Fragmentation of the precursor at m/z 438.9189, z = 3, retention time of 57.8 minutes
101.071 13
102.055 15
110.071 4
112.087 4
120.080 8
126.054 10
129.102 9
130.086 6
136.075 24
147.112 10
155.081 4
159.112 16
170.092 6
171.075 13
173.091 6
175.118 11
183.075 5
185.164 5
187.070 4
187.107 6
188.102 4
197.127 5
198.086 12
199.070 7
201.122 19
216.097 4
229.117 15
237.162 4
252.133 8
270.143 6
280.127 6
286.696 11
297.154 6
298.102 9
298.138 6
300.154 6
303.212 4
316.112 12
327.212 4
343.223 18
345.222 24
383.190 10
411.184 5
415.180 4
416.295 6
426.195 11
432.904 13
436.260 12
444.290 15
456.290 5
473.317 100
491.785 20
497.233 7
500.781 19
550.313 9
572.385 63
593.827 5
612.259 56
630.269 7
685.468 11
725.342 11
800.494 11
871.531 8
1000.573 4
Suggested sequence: QSVEADIVGLRK, 99%
Modified residues: none | Chemical formula: C56H99N17O19 | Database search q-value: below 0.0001 | Source protein: Keratin 18a, tandem duplicate 1 (LOC115585319, A0A671U6B7) | Protein positions: 177-188 | Organism: Sparus aurata | Neutral mass: 1313.735 Da | Order not shown by the fragments: Q1-S2
Assigned peaks: {"a1": 101.071, "immonium E": 102.055, "immonium R-NH3": 112.087, "y1-H2O": 129.102, "y1-NH3": 130.086, "y1": 147.112, "internal SV-CO": 159.112, "internal AD": 187.070, "internal SV": 187.107, "a2": 188.102, "b2-H2O": 198.086, "b2-NH3": 199.070, "internal VE-CO": 201.122, "b2": 216.097, "internal VE": 229.117, "y4²⁺": 237.162, "y5²⁺": 286.696, "b3-H2O": 297.154, "internal EAD-H2O": 298.102, "b3-NH3": 298.138, "internal VEA": 300.154, "y2": 303.212, "internal EAD": 316.112, "internal GLR": 327.212, "internal VEAD": 415.180, "y3": 416.295, "b4-H2O": 426.195, "y4-NH3": 456.290, "y4": 473.317, "y9-H2O²⁺": 491.785, "b5-H2O": 497.233, "y5": 572.385, "b6-H2O": 612.259, "b6": 630.269, "y6": 685.468, "b7-H2O": 725.342, "y7": 800.494, "y8": 871.531, "y9": 1000.573}

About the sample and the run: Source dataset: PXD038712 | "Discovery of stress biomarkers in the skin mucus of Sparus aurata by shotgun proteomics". The biological source of the sample is Sparus aurata. Recorded for this sample: material: skin mucus; treatment: hypoxia. Protease: trypsin. Spectra were acquired on Q Exactive.